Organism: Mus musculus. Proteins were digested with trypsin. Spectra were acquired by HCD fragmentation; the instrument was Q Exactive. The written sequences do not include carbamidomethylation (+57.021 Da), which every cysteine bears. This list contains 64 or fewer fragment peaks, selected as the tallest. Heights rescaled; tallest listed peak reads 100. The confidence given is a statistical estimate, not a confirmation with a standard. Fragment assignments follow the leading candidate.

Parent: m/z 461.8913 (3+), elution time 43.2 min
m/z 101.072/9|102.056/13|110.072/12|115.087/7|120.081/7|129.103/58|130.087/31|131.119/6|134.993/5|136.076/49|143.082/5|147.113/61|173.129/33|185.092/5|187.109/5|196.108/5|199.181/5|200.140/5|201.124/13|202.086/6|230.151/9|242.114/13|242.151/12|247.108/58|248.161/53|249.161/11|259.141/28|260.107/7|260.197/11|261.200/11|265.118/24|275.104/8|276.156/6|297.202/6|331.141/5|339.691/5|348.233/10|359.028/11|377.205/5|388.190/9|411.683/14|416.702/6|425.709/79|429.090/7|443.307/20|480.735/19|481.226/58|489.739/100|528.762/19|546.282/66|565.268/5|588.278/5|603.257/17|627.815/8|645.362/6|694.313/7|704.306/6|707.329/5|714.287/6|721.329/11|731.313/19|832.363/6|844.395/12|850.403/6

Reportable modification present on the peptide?
Negative.

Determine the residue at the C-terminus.
Lysine [K].

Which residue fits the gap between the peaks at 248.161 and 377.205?
Between the peaks lies a gap of 129.044, matching glutamate (E), for which the residue mass is 129.043.

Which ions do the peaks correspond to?
ion	m/z
y1 +K	147.113
y2 +T	248.161
y3 +E	377.205
y7	850.403
y7++	425.709
y8++ +Q	489.739
y9++ +L	546.282
y10++ +Y	627.815
y1-H2O	129.103
y1-NH3	130.087
y2-H2O	230.151
y7-H2O++	416.702
y8-H2O++	480.735
y8-NH3++	481.226
b2-H2O	275.104
b3-H2O	388.190
a1	102.056
a2	265.118
internal-LQ	242.151
imm(Q)	101.072
imm(Y)	136.076

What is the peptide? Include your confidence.
EYLQGRMEETK - very high, 99%

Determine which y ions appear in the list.
y1, y2, y3, y7, y8, y9 and y10.

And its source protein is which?
Protein FAM210A (Fam210a, Q8BGY7), residues 231 to 241.